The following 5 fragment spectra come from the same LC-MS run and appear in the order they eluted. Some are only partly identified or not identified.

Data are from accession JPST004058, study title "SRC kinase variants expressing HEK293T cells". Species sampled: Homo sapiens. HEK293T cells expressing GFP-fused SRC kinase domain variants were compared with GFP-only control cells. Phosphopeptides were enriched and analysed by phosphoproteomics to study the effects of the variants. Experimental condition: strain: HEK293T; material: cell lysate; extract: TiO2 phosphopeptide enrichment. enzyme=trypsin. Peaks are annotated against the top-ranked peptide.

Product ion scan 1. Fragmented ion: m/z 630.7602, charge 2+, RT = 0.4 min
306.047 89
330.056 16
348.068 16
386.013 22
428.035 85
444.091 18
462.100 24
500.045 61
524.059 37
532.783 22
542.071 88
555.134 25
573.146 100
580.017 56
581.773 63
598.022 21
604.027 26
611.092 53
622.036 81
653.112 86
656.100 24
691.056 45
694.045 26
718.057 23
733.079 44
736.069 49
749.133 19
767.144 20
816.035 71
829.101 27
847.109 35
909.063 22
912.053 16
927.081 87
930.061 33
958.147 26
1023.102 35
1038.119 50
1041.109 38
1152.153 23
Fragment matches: -
Top hit: no reliable match

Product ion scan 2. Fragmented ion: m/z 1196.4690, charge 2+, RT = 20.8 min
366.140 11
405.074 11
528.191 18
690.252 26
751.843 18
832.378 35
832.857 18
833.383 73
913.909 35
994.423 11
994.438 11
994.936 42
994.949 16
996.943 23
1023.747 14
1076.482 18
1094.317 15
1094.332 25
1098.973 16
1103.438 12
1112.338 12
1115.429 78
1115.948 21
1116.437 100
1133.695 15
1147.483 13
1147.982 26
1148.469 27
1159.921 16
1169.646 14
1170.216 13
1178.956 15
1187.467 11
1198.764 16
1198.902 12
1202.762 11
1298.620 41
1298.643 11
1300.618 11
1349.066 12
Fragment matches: -
Top hit: unknown

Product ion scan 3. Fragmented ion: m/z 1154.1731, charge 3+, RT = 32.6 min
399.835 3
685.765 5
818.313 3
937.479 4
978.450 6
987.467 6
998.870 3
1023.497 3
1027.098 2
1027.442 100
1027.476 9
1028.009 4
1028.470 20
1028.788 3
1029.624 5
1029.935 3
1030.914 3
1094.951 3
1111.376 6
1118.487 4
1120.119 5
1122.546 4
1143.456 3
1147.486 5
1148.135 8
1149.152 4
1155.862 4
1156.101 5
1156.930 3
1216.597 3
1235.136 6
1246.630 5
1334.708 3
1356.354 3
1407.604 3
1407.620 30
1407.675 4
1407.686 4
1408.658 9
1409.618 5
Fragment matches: -
Top hit: unassigned

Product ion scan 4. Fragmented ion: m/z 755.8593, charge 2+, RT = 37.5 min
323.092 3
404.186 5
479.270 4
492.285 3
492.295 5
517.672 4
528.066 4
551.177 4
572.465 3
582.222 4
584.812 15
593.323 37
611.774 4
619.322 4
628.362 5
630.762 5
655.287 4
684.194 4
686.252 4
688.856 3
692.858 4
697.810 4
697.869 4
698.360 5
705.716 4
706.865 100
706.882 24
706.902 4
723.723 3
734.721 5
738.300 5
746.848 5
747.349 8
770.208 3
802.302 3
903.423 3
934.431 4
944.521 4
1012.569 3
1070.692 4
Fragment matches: -
Top hit: no confident match

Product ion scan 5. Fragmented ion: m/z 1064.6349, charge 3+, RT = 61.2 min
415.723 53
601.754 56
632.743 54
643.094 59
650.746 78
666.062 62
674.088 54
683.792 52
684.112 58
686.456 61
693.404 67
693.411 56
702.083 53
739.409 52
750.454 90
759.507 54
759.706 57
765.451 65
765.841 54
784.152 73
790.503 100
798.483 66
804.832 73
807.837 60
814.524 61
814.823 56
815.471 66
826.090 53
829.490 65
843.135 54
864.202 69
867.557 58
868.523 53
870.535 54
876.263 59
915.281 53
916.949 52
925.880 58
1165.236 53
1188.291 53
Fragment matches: -
Top hit: no confident match